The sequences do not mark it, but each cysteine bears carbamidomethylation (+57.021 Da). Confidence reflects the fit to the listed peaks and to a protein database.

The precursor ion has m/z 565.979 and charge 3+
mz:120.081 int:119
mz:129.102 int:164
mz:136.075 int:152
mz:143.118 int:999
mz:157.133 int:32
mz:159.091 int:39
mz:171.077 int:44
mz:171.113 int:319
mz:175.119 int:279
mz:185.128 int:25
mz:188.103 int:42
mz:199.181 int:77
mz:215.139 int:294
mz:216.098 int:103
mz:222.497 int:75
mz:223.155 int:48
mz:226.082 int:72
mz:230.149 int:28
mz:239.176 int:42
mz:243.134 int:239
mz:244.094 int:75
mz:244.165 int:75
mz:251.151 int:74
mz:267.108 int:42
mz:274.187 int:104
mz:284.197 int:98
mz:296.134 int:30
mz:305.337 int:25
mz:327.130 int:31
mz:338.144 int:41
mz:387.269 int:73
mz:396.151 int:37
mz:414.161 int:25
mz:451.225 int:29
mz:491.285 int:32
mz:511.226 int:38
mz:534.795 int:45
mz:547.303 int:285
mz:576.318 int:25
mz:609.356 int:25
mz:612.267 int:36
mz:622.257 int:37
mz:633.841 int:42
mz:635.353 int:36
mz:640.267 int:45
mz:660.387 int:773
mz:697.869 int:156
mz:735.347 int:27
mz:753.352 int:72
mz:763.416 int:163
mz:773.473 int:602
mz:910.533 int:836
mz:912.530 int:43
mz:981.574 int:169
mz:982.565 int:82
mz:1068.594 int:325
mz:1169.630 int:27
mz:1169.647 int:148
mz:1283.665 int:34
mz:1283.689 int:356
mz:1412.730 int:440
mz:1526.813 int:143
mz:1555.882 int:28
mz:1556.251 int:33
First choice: GLIENTSAHILCLVR
Match probability: 99%
Modifications: only the fixed ones
Calculated mass: 1694.9138 Da
Share of listed intensity explained: 80%
Bonds covered: 13 of 14
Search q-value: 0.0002
Residues whose order the peaks leave open: G1-L2
Labelled peaks: 175.119 = y1; 274.187 = y2; 387.269 = y3; 547.303 = y4; 660.387 = y5; 773.473 = y6; 910.533 = y7; 981.574 = y8; 491.285 = y8++; 1068.594 = y9; 1169.647 = y10; 1283.689 = y11; 1412.730 = y12; 763.416 = y13++; 171.113 = b2; 284.197 = b3; 576.318 = y10-H2O++; 633.841 = y11-NH3++; 697.869 = y12-H2O++; 143.118 = a2; 188.103 = int(NT-CO); 215.139 = int(IE-CO); 216.098 = int(NT); 223.155 = int(HI-CO); 226.082 = int(EN-H2O); 243.134 = int(IE); 244.094 = int(EN); 251.151 = int(HI); 296.134 = int(SAH)

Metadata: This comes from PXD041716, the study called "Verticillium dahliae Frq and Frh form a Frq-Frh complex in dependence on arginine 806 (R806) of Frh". The sample analysed here came from Verticillium dahliae JR2. Enzyme used for proteolysis: trypsin. Acquisition instrument: Q Exactive HF. Processing: isotope clusters collapsed and converted to charge 1; other peaks left as measured.